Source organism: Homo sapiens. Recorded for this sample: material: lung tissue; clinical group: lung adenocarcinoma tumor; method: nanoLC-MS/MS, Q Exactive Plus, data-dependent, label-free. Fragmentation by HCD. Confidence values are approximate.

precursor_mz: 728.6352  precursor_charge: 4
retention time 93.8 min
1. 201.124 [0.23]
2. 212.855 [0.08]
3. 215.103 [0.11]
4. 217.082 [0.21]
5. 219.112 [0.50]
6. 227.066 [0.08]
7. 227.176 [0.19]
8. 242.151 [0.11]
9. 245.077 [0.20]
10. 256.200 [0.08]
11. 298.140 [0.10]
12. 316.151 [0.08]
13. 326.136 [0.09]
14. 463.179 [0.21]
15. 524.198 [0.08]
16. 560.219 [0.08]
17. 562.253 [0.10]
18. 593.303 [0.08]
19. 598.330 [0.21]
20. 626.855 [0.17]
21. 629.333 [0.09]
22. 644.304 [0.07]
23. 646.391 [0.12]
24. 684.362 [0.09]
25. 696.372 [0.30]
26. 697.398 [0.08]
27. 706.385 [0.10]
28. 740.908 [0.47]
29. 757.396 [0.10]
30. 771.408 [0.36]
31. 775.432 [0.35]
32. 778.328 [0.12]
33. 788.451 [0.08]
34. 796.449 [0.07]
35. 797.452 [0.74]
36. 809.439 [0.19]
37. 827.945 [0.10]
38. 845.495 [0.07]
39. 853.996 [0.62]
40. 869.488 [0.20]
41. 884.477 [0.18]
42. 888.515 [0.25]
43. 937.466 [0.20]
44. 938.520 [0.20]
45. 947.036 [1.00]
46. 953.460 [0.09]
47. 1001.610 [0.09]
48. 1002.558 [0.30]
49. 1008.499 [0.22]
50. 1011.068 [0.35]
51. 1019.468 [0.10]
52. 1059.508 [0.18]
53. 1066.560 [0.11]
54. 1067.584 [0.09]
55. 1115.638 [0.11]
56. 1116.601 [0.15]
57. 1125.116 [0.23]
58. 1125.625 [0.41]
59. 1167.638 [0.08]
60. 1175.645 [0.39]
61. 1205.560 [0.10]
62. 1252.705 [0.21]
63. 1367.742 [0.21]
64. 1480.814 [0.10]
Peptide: AFEN[Deamidated]VTDLQWLILDHNLLENSKIKG
Conf.: very strong
Modifications: deamidation on N4; Theoretical neutral mass: 2910.5127 Da; Intensity explained: 72%; Source protein: Lumican (LUM, P51884); Location: 85-109; Species: Homo sapiens; Neutral mass: 2910.512 Da; Order not fixed by the main ion series: A1-F2, E3-N4, N20-G25
Fragment matches: 201.124 is int(VT), 215.103 is int(N[Deamidated]V), 217.082 is int(TD), 219.112 is b2, 227.066 is int(EN[Deamidated]-18), 227.176 is int(LI), 242.151 is int(LQ), 245.077 is int(EN[Deamidated]), 298.140 is int(N[Deamidated]VT-18), 316.151 is int(N[Deamidated]VT), 463.179 is b4, 562.253 is b5, 626.855 is y11^2, 646.391 is y6, 684.362 is y12^2, 740.908 is y13^2, 775.432 is y7, 778.328 is b7, 788.451 is y14-18^2, 797.452 is y14^2, 853.996 is y15^2, 888.515 is y8, 938.520 is y16-17^2, 947.036 is y16^2, 1001.610 is y9, 1002.558 is y17-17^2, 1011.068 is y17^2, 1019.468 is b9, 1115.638 is y10, 1116.601 is y19-17^2, 1125.116 is y19^2, 1125.625 is y19^2 iso1, 1175.645 is y20^2, 1205.560 is b10, 1252.705 is y11, 1367.742 is y12, 1480.814 is y13